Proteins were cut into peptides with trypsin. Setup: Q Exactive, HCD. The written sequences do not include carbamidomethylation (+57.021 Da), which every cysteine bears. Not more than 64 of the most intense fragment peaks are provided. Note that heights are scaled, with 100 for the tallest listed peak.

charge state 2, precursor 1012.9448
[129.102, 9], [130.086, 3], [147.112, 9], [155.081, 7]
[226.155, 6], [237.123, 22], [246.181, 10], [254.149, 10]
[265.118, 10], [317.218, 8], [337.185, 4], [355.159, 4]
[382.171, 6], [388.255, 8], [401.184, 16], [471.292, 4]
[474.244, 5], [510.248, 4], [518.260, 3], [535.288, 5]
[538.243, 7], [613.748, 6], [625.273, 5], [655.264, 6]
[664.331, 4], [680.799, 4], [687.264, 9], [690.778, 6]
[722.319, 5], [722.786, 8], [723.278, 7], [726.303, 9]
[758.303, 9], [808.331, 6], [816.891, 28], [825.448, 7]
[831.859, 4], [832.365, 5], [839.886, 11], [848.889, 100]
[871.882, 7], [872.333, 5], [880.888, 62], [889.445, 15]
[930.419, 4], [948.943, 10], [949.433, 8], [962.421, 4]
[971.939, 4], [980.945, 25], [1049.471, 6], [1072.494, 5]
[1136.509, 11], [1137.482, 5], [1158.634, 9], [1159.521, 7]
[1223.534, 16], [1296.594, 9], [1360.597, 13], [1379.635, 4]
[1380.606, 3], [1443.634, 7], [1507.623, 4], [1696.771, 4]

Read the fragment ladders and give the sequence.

From precursor m/z 1012.9448 and charge 2+, the neutral mass comes to 2023.875 Da.

y fragments, read from the C-terminus, starting with one water and one proton (19.018):
y1 147.112: +128.094 = K
y2 246.181: +99.069 = V
y3 317.218: +71.037 = A
y4 388.255: +71.037 = A
y5 535.288: +147.033 = M(+15.99)
y6 664.331: +129.043 = E
y8 889.445: +225.114 = a gap (could be P + Q, in either order)
y9 1049.471: +160.026 = C(+57.02)
y10 1136.509: +87.038 = S
y11 1223.534: +87.025 = S
y12 1360.597: +137.063 = H
y13 1507.623: +147.026 = M(+15.99)
From the end of the y ladder to the whole peptide (MH+): 517.26 = a gap, not read here

Starting from a proton (1.007), the b series reads from the N-terminus:
b2 265.118: +264.111 = a gap (could be T + Y, in either order)
b? 518.260: +253.142 = a gap (could be P + R, in either order)

Partial sequence: <264.111><253.142>M(+15.99)HSSC<225.114>EM(+15.99)AAVK.

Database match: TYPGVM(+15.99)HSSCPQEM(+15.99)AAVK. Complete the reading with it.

Gap 264.111 -> TY (264.111)
Gap 253.142 -> PGV (253.143)
Gap 225.114 -> PQ (225.111)
The whole peptide comes to 2023.880 Da, against 2023.875 measured.

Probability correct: 0.99
Interpreted peaks: y1-H2O 129.102, y1-NH3 130.086, y1 147.112, a2 237.123, y2 246.181, int. PGV 254.149, b2 265.118, y3 317.218, int. PQE 355.159, y4 388.255, b4-H2O 401.184, y5-CH4SO 471.292, b5 518.260, y5 535.288, int. PGVM(+15.99)H 538.243, int. PGVM(+15.99)HS 625.273, y6 664.331, y12^2+ 680.799, y8-CH4SO 825.448, y15^2+ 832.365, y16-CH4SO^2+ 848.889, y16-H2O^2+ 871.882, y16^2+ 880.888, y8 889.445, y17-CH4SO^2+ 930.419, y17^2+ 962.421, prec-CH4SO^2+ 980.945, y9 1049.471, y10 1136.509, y11 1223.534, y12-CH4SO 1296.594, y12 1360.597, y13-CH4SO 1443.634, y13 1507.623, y16-CH4SO 1696.771